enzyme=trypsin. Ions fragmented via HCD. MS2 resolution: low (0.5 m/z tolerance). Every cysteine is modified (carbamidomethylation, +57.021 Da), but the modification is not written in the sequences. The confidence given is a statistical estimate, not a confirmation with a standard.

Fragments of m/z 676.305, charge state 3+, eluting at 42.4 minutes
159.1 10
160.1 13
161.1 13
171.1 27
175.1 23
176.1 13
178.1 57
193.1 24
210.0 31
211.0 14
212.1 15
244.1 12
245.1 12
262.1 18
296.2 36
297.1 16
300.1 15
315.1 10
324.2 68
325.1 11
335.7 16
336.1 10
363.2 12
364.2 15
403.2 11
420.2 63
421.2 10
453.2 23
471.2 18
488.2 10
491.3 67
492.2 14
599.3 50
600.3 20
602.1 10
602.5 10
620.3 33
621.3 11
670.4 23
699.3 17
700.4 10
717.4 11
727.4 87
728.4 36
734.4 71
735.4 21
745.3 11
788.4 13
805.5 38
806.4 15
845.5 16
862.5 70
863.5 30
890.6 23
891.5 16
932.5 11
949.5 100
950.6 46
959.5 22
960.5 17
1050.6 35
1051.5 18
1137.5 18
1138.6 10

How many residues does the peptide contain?
A total of 19 residues.

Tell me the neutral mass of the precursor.
Taking the proton mass 1.00728 off the m/z and then multiplying by 3 gives 2025.893 Da.

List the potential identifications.
#1 HWFQAGYSTSGANEAGTSR | 0.99

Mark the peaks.
imm(W) = 159.1; y1 = 175.1; y2 = 262.1; a2 = 296.2; b4^2 = 300.1; b2 = 324.2; b5^2 = 335.7; y3 = 363.2; b6^2 = 364.2; y4-NH3 or y8^2 = 403.2; y4 = 420.2; y4+i = 421.2; b3-H2O = 453.2; y5 = 491.3; y5+i = 492.2; b4 = 599.3; b4+i = 600.3; y6 = 620.3; y6+i = 621.3; b5 = 670.4; y7-NH3 = 717.4; b6 = 727.4; b6+i = 728.4; y7 = 734.4; y7+i = 735.4; y8-NH3 = 788.4; y8 = 805.5; y8+i = 806.4; y9-NH3 = 845.5; y9 = 862.5; y9+i = 863.5; b7 = 890.6; b7+i = 891.5; y10-NH3 = 932.5; y10 = 949.5; y10+i = 950.6; b8-H2O = 959.5; y11 = 1050.6; y11+i = 1051.5; y12 = 1137.5; y12+i = 1138.6

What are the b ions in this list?
b2, b4, b5, b6 and b7.

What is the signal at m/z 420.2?
m/z 420.2 = y4; the last 4 residues (GTSR), charge 1+.

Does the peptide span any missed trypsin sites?
None present.